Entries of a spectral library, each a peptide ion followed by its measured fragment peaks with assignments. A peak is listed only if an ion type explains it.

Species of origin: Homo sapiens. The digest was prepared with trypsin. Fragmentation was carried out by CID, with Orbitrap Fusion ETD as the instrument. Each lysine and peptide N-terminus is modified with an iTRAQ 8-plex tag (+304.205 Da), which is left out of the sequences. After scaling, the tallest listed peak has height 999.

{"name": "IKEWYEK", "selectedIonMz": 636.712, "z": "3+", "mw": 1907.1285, "peaks": [[451.314,329,"y1"],[490.325,999,"b3^2"],[521.278,155,"y5-NH3^2"],[562.365,208,"y2-H2O"],[580.362,452,"y2"],[583.368,599,"b4^2"],[664.898,418,"b5^2"],[729.401,416,"b6^2"],[745.925,668,"y6^2"],[929.512,358,"y4"]]}
Chance of being right: 99%